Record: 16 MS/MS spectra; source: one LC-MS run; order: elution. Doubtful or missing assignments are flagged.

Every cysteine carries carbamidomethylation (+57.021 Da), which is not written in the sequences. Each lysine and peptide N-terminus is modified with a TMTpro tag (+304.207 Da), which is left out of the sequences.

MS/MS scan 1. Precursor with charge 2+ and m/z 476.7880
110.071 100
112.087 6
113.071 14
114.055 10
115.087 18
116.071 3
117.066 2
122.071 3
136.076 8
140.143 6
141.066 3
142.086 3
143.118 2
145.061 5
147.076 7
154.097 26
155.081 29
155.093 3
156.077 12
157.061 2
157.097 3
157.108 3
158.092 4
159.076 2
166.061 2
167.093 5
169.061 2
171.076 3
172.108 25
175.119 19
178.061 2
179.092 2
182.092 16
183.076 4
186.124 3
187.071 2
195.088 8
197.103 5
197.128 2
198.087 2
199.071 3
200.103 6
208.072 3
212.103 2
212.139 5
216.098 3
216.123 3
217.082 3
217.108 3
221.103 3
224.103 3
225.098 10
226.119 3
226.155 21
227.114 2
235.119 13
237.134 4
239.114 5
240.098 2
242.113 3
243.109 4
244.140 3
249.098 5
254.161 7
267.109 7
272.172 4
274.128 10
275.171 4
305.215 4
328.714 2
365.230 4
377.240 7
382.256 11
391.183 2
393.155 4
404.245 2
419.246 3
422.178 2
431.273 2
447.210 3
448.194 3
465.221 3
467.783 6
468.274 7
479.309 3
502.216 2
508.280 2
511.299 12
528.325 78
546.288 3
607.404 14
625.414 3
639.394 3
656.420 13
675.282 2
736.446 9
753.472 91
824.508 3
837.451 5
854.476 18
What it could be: unidentified

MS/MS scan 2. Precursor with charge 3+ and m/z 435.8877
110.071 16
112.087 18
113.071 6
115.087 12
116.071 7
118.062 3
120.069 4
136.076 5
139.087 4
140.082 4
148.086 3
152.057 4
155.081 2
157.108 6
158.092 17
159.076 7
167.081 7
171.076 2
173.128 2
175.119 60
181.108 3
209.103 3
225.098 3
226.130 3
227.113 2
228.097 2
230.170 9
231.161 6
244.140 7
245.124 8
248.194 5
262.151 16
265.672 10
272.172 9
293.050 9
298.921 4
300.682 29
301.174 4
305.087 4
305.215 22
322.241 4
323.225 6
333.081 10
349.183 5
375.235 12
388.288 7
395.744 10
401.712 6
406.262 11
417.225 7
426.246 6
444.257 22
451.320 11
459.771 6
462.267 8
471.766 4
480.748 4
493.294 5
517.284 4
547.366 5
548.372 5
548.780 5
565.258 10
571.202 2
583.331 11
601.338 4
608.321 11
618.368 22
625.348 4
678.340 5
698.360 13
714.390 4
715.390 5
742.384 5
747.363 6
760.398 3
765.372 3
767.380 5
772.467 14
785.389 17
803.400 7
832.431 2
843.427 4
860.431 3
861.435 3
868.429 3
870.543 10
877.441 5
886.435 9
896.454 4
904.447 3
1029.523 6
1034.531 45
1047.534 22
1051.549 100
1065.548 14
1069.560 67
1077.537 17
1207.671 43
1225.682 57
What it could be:
1) TSDRS(+79.97)LSR, probable
PTMs: phosphorylation on S5; Bonds covered: 6 of 7; Protein: ubiquitinyl hydrolase 1 (Usp31, E9Q6Y8); Protein positions: 1141-1148; Taxon: Mus musculus
Ion assignments: 175.119 (y1) | 262.151 (y2) | 375.235 (y3) | 406.262 (b1) | 493.294 (b2) | 608.321 (b3) | 157.108 (y1-H2O) | 158.092 (y1-NH3) | 244.140 (y2-H2O) | 245.124 (y2-NH3) | 444.257 (y4-H3PO4) | 300.682 (y5-H3PO4++) | 715.390 (y6-H3PO4) | 401.712 (y7-H3PO4++) | 417.225 (b5-H3PO4++) | 517.284 (b7-H3PO4++) | 112.087 (imm(R-NH3)) | 305.215 (tag ion)

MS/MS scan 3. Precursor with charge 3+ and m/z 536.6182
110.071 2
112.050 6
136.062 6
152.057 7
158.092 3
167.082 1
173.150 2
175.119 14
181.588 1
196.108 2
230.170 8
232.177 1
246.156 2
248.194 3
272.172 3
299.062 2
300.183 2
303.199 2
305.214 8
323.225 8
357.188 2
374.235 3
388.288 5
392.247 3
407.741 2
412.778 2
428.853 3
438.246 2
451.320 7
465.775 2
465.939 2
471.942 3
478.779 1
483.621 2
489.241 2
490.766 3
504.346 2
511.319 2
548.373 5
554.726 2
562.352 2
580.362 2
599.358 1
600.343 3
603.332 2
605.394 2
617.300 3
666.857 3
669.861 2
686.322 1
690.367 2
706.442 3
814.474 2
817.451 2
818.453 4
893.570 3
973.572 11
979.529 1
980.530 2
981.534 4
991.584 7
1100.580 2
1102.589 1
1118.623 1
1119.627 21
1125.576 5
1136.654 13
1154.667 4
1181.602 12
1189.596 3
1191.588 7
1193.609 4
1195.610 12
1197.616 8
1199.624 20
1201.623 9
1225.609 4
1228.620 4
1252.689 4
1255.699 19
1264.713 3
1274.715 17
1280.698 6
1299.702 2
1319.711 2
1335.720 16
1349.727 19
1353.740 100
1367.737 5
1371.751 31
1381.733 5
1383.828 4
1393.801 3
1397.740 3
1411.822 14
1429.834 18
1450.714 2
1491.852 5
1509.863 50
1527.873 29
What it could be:
1) SKS(+79.97)QDQAR, probable
PTMs: phosphorylation on S3; Bonds covered: 6 of 7
Ion assignments: 175.119 (y1) | 246.156 (y2) | 489.241 (y4) | 617.300 (y5) | 392.247 (b1) | 412.778 (b2++) | 158.092 (y1-NH3) | 357.188 (y3-NH3) | 686.322 (y6-H3PO4) | 1118.623 (y7-H3PO4) | 893.570 (b3-H3PO4) | 1102.589 (b4-NH3) | 511.319 (b4-H3PO4++) | 1136.654 (b5-H3PO4) | 1264.713 (b6-H3PO4) | 305.214 (tag ion)

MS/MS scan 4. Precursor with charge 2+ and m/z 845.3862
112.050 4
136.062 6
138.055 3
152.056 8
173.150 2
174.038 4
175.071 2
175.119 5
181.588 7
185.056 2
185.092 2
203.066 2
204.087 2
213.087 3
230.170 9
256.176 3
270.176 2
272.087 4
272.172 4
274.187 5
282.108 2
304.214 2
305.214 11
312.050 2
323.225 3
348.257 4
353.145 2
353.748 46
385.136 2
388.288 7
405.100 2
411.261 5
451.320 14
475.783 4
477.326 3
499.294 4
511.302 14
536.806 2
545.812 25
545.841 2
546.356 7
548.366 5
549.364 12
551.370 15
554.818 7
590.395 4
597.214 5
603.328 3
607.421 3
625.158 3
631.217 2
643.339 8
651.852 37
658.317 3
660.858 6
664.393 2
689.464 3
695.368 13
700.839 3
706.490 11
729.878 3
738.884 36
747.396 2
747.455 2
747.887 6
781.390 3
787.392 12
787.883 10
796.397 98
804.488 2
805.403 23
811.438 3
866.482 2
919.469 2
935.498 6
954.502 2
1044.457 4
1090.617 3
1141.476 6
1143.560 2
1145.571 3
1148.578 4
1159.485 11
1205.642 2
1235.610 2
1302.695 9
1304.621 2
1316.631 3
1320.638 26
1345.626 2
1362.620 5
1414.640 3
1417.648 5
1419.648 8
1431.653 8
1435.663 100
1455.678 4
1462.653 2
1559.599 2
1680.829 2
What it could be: no peptide assigned

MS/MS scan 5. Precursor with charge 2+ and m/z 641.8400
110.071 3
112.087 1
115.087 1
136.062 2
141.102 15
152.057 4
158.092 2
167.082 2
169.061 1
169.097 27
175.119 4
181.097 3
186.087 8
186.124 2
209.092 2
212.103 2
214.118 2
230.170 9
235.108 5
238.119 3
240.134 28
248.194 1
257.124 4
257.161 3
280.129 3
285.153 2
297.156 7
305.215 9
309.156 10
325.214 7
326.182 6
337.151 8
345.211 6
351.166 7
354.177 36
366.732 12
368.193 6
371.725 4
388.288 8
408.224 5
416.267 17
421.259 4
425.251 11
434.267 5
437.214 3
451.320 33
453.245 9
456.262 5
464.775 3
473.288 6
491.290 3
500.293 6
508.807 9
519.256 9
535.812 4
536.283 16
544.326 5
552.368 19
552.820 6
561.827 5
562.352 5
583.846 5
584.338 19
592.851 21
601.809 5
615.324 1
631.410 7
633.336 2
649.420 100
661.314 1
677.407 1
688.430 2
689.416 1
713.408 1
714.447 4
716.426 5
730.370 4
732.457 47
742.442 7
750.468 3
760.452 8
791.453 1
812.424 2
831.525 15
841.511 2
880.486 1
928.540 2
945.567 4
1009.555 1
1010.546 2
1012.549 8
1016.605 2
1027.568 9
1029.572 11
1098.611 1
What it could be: no reliable match

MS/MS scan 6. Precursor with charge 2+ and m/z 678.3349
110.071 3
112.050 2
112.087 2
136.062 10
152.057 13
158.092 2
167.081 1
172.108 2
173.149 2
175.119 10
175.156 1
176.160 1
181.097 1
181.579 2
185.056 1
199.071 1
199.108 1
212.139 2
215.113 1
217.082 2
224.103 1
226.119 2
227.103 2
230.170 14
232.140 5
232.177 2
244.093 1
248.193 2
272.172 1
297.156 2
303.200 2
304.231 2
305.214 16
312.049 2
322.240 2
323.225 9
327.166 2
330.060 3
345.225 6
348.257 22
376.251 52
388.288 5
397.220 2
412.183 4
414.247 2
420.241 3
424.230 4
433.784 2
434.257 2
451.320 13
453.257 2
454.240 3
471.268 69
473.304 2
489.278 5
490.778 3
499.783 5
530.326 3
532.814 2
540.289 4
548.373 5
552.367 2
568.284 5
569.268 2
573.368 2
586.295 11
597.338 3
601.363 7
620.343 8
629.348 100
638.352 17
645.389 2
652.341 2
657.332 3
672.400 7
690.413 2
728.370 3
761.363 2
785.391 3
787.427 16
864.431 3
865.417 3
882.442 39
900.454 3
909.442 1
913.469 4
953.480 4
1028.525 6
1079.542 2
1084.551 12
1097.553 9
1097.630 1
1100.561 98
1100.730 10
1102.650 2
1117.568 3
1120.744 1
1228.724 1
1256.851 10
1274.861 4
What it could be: unassigned

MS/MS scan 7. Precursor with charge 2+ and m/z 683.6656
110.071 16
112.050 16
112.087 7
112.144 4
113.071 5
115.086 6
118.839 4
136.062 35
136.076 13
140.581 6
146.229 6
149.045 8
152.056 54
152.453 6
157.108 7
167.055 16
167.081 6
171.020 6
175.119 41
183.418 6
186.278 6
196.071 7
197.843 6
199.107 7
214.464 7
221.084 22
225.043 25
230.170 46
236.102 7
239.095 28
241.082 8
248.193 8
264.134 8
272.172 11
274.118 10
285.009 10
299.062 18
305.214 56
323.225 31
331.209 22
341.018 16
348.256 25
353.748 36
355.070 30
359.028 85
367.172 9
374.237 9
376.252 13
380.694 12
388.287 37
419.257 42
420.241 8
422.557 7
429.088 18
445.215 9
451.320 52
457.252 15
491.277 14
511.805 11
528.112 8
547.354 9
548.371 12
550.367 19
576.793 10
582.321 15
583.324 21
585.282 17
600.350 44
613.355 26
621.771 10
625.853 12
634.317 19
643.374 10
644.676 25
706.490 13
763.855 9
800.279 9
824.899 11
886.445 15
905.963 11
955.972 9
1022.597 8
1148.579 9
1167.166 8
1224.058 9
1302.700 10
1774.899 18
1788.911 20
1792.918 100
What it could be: not identified

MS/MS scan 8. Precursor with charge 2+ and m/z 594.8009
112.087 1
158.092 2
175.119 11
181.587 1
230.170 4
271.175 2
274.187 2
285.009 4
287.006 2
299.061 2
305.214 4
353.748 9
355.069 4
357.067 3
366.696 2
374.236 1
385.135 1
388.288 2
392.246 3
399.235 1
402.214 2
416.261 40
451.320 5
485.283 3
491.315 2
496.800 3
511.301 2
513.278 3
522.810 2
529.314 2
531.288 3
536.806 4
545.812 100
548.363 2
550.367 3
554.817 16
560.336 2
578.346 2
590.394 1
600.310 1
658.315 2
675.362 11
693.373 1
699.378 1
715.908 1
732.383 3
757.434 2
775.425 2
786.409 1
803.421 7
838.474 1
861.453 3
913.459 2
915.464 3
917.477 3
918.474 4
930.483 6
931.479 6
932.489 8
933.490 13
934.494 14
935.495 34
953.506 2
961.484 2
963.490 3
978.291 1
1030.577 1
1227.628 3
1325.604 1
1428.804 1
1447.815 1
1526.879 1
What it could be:
1) SVS(+79.97)TPSAR, unlikely
2) SVST(+79.97)PSAR, unlikely
Positional isomers that this scan does not fully resolve.
Ion assignments for the first candidate: 175.119 (y1) | 531.288 (y5) | 392.246 (b1) | 491.315 (b2) | 658.315 (b3) | 158.092 (y1-NH3) | 513.278 (y5-H2O) | 600.310 (y6-H3PO4) | 699.378 (y7-H3PO4) | 560.336 (b3-H3PO4) | 545.812 (p-H3PO4++) | 112.087 (imm(R-NH3)) | 305.214 (tag ion)

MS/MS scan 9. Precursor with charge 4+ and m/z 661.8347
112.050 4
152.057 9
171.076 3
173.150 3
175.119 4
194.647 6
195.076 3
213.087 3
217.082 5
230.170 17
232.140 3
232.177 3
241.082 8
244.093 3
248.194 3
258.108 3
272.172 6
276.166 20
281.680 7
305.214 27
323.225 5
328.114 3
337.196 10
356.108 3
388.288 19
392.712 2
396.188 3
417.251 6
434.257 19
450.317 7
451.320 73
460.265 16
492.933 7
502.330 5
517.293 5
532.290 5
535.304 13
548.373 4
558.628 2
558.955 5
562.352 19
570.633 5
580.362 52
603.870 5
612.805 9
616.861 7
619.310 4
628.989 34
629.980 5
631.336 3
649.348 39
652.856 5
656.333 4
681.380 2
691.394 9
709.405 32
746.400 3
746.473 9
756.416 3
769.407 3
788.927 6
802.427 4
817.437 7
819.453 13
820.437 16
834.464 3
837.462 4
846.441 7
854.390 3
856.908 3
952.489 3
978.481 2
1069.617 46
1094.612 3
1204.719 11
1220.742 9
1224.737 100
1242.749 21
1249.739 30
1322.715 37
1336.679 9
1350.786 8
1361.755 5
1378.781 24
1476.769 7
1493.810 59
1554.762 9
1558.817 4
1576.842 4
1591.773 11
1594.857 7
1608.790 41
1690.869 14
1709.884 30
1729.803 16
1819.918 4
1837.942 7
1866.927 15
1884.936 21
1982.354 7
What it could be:
1) ETNVS(+79.97)KEDTDQEEK, probable
PTMs: phosphorylation on S5; Bonds covered: 10 of 13; Protein: PC4 and SFRS1-interacting protein (Psip1, Q99JF8); Protein positions: 114-127; Taxon: Mus musculus
Ion assignments: 451.320 (y1) | 580.362 (y2) | 709.405 (y3) | 837.462 (y4) | 952.489 (y5) | 434.257 (b1) | 535.304 (b2) | 649.348 (b3) | 1476.769 (b7) | 1591.773 (b8) | 562.352 (y2-H2O) | 281.680 (y2-H2O++) | 691.394 (y3-H2O) | 819.453 (y4-H2O) | 820.437 (y4-NH3) | 517.293 (b2-H2O) | 631.336 (b3-H2O) | 817.437 (b5-H3PO4) | 1249.739 (b6-H3PO4) | 1378.781 (b7-H3PO4) | 1493.810 (b8-H3PO4) | 1594.857 (b9-H3PO4) | 1709.884 (b10-H3PO4) | 1837.942 (b11-H3PO4) | 305.214 (tag ion)

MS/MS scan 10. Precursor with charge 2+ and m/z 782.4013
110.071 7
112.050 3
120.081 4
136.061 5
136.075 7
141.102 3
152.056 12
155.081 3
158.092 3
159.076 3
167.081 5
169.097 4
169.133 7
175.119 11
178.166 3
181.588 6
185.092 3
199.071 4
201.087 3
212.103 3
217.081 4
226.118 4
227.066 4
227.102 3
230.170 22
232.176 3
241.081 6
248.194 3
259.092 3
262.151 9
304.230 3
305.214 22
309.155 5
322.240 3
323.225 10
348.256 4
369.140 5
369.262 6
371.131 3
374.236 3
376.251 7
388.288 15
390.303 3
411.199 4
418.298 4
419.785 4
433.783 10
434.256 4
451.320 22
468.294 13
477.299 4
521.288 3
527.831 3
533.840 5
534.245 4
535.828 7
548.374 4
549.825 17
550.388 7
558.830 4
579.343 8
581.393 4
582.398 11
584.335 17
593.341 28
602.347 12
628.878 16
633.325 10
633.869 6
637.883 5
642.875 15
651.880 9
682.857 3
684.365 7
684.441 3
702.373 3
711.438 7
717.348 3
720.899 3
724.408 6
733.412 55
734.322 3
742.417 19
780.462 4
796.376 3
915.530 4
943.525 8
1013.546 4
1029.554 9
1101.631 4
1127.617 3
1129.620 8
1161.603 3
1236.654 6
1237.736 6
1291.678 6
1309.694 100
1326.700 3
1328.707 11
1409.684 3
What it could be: unassigned

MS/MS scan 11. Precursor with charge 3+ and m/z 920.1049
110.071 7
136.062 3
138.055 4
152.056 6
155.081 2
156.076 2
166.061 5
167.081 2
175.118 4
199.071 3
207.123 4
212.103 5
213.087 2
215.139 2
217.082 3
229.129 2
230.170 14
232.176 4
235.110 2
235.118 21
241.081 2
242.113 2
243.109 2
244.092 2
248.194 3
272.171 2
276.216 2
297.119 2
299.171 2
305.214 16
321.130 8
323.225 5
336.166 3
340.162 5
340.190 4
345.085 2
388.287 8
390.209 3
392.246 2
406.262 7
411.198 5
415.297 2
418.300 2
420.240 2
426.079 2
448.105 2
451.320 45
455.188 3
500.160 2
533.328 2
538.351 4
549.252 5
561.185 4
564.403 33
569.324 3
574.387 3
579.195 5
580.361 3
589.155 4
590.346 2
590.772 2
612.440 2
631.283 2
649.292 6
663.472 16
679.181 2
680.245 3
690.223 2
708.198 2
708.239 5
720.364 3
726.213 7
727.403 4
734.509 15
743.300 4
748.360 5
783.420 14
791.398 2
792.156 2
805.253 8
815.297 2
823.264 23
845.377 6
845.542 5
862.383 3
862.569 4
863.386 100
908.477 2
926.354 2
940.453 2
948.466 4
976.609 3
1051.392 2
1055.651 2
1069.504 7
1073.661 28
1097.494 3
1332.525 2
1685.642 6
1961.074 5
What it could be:
1) TY(+79.97)VDPHT(+79.97)YEDPNQAVLK, likely
2) TY(+79.97)VDPHTY(+79.97)EDPNQAVLK, unlikely
Positional isomers that this scan does not fully resolve.
Protein: Ephrin type-A receptor 2 (Epha2, Q03145); Protein positions: 588-604; Taxon: Mus musculus
Ion assignments for the first candidate: 451.320 (y1) | 564.403 (y2) | 663.472 (y3) | 734.509 (y4) | 862.569 (y5) | 976.609 (y6) | 1073.661 (y7) | 948.466 (y13++) | 406.262 (b1) | 649.292 (b2) | 748.360 (b3) | 863.386 (b4) | 1097.494 (b6) | 549.252 (b6++) | 1685.642 (b10) | 845.542 (y5-NH3) | 631.283 (b2-H2O) | 845.377 (b4-H2O) | 590.772 (b7-H3PO4++) | 720.364 (a3) | 1069.504 (a6) | 207.123 (int PH-CO) | 212.103 (int PN) | 213.087 (int DP) | 235.118 (int PH) | 243.109 (int NQ) | 299.171 (int QAV) | 340.162 (int PNQ) | 345.085 (int T(+79.97)Y) | 411.198 (int PNQA) | 455.188 (int DPNQ) | 579.195 (int PHT(+79.97)Y) | 589.155 (int T(+79.97)YED) | 708.239 (int PHT(+79.97)YE) | 823.264 (int PHT(+79.97)YED) | 110.071 (imm(H)) | 305.214 (tag ion)

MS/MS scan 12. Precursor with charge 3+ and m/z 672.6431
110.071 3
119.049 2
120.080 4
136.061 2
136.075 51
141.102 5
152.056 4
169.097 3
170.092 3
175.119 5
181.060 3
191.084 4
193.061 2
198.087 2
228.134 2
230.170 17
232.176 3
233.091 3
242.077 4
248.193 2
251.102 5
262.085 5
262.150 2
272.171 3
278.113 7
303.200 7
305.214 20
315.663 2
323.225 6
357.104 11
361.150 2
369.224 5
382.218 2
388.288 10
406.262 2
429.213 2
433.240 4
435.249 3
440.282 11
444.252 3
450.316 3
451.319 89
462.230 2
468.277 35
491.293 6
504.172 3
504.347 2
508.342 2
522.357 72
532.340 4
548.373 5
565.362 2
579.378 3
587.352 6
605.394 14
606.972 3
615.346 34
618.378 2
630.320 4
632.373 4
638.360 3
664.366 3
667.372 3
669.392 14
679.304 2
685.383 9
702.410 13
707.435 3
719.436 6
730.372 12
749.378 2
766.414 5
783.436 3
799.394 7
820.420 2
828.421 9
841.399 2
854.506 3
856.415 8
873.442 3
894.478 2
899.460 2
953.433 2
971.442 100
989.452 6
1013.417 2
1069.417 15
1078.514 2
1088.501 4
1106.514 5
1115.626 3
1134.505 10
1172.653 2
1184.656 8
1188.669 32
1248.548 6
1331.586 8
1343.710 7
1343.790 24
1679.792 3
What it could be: unknown

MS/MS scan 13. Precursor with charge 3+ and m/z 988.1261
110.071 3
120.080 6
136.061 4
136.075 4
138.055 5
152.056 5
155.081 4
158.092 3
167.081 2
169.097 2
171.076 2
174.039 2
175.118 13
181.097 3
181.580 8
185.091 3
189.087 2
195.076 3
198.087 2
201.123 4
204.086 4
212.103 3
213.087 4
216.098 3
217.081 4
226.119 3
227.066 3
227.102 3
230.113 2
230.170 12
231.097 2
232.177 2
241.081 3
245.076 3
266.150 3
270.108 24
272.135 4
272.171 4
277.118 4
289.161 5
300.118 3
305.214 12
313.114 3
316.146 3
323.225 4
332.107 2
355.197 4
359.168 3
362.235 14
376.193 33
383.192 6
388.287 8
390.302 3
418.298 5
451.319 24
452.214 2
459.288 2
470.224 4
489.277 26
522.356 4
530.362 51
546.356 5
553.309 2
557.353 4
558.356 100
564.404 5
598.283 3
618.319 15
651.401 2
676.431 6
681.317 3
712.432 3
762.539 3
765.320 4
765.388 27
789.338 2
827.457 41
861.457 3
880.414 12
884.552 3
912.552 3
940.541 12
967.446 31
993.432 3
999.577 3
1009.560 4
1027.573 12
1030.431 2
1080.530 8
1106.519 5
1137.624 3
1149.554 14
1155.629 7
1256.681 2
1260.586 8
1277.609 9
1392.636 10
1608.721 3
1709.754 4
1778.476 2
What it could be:
1) GPVPGDLSQTSEDQS(+79.97)LSDFEISNR, confident
PTMs: phosphorylation on S15; Bonds covered: 18 of 23; Protein: Sorting nexin-29 (Snx29, Q9D3S3); Protein positions: 635-658; Taxon: Mus musculus
Ion assignments: 175.118 (y1) | 289.161 (y2) | 376.193 (y3) | 489.277 (y4) | 618.319 (y5) | 765.388 (y6) | 880.414 (y7) | 967.446 (y8) | 1080.530 (y9) | 362.235 (b1) | 459.288 (b2) | 558.356 (b3) | 712.432 (b5) | 827.457 (b6) | 940.541 (b7) | 1027.573 (b8) | 1155.629 (b9) | 1256.681 (b10) | 158.092 (y1-NH3) | 272.135 (y2-NH3) | 359.168 (y3-NH3) | 1149.554 (y10-H3PO4) | 1277.609 (y11-H3PO4) | 1392.636 (y12-H3PO4) | 1608.721 (y14-H3PO4) | 1709.754 (y15-H3PO4) | 1009.560 (b8-H2O) | 1137.624 (b9-H2O) | 530.362 (a3) | 912.552 (a7) | 999.577 (a8) | 155.081 (int PG) | 171.076 (int TS-H2O) | 189.087 (int TS) | 198.087 (int SQ-H2O) | 201.123 (int LS) | 212.103 (int QT-H2O) | 216.098 (int SQ) | 217.081 (int SE) | 227.066 (int ED-H2O) | 230.113 (int QT) | 245.076 (int ED) | 270.108 (int PGD) | 277.118 (int FE) | 332.107 (int SED) | 383.192 (int PGDL) | 470.224 (int PGDLS) | 598.283 (int PGDLSQ) | 120.080 (imm(F)) | 305.214 (tag ion)

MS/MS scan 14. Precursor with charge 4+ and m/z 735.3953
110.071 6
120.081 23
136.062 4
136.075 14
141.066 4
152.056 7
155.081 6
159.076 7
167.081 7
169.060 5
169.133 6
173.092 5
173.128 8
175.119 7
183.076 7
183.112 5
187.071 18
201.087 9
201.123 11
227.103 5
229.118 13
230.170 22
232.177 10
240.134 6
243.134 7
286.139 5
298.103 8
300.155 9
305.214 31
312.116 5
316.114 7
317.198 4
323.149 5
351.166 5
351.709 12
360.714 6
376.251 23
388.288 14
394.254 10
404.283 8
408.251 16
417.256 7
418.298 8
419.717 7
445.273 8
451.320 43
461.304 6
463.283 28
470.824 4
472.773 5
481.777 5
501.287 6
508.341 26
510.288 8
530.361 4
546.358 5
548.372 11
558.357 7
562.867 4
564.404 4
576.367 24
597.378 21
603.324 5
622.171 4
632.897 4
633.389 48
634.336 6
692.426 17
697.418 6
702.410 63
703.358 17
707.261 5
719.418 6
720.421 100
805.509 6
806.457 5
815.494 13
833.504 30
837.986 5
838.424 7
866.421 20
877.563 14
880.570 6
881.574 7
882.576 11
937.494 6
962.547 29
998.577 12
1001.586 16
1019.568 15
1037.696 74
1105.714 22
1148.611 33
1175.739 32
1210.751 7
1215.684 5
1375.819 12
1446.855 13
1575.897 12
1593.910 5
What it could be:
1) ASLGSLEGEVEAEAS(+79.97)SPKGK, likely
2) ASLGSLEGEVEAEASS(+79.97)PKGK, unlikely
Positional isomers that this scan does not fully resolve.
Protein: AHNAK nucleoprotein (Ahnak, E9Q616); Protein positions: 5521-5540; Taxon: Mus musculus
Ion assignments for the first candidate: 451.320 (y1) | 508.341 (y2) | 470.824 (y3++) | 1037.696 (y4) | 562.867 (y5++) | 376.251 (b1) | 463.283 (b2) | 576.367 (b3) | 633.389 (b4) | 720.421 (b5) | 833.504 (b6) | 962.547 (b7) | 1019.568 (b8) | 1148.611 (b9) | 597.378 (y6-H3PO4++) | 632.897 (y7-H3PO4++) | 697.418 (y8-H3PO4++) | 1593.910 (y10-H3PO4) | 445.273 (b2-H2O) | 558.357 (b3-H2O) | 702.410 (b5-H2O) | 815.494 (b6-H2O) | 548.372 (a3) | 692.426 (a5) | 805.509 (a6) | 159.076 (int EG-CO) | 169.060 (int EG-H2O) | 173.092 (int EA-CO) | 173.128 (int SL-CO) | 183.076 (int EA-H2O) | 183.112 (int SL-H2O) | 187.071 (int EG) | 201.087 (int EA) | 201.123 (int SL) | 229.118 (int EV) | 243.134 (int LE) | 286.139 (int GEV) | 298.103 (int EGE-H2O) | 300.155 (int LEG) | 316.114 (int EGE) | 530.361 (int PK) | 305.214 (tag ion)

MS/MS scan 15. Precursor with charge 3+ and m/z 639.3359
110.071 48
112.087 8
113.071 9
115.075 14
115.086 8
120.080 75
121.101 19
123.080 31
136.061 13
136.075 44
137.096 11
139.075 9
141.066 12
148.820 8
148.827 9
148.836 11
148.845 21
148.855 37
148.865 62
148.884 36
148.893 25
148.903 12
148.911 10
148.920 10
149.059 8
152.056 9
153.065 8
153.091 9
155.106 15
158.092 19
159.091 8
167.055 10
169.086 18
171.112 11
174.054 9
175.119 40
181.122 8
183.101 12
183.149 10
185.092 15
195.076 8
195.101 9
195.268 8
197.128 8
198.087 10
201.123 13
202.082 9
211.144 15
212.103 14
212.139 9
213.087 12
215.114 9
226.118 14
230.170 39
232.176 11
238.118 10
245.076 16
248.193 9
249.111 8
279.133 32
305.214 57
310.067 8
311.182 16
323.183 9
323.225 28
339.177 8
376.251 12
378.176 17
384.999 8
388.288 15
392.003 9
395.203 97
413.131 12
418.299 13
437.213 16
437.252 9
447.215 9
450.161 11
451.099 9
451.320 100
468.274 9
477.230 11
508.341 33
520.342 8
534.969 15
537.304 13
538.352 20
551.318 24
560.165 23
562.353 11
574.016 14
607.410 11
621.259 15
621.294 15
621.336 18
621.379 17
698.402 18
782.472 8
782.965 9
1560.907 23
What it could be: none found

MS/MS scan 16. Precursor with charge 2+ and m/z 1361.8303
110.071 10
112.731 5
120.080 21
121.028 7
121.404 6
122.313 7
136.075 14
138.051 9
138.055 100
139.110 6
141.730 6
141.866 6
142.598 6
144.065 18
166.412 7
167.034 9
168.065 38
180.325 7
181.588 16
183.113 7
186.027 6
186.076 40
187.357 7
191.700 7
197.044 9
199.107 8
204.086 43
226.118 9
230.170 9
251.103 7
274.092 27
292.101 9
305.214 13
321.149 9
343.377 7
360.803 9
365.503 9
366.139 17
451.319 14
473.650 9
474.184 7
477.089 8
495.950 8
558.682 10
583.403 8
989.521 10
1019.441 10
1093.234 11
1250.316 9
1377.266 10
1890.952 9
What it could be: no reliable match

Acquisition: The material is from Mus musculus. The sample: material: chondrocytes; extract: phosphopeptide enriched (Fe-NTA); fraction: 10. The digestion used trypsin. The data come from Orbitrap Fusion Lumos.